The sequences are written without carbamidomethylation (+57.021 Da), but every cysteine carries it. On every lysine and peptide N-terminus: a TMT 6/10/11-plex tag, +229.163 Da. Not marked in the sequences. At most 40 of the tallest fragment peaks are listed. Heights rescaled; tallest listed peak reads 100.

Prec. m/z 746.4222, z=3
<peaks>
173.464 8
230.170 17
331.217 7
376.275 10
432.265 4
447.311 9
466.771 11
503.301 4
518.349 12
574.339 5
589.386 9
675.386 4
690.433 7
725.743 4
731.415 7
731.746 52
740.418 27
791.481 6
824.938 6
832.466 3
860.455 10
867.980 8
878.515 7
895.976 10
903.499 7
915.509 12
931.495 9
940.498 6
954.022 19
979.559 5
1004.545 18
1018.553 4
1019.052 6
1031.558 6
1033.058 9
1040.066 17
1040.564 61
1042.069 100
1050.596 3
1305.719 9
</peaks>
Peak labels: tag ion at 230.170, b1 at 331.217, y1 at 376.275, b2 at 432.265, y2 at 447.311, b7++ at 466.771, b3 at 503.301, y3 at 518.349, b4 at 574.339, y4 at 589.386, b5 at 675.386, y5 at 690.433, y13++ at 731.415, parent-H2O+++ at 740.418, y6 at 791.481, b15++ at 824.938, y15++ at 832.466, b16++ at 860.455, y16++ at 867.980, y7 at 878.515, b17++ at 895.976, y17++ at 903.499, b7-NH3 at 915.509, b18++ at 931.495, y18++ at 954.022, y8 at 979.559, y9 at 1050.596, y12 at 1305.719
ID: TTAATTRPGTATSTTAAAK - 99%
Modifications: only the fixed ones
Formula: C88[13C]8H167N25[15N]2O33
Backbone bonds with an ion: 16 of 18
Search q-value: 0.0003
Source protein: Uncharacterized protein (CTHT_0043130, G0SAQ6)
Protein positions: 190-208
Taxon: Chaetomium thermophilum
Precursor neutral mass: 2236.245 Da

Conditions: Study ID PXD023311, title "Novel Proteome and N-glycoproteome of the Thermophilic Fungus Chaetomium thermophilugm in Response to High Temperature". Species: Thermochaetoides thermophila. Sample conditions: strain: CGMCC 3.17990; material: mycelium; medium: CCM medium; time: 3 days growth; temperature: 30, 50 and 55 °C mixed in one TMT set; fraction: 4. Digested with trypsin. Spectra were acquired by HCD fragmentation; the instrument was Q Exactive Plus.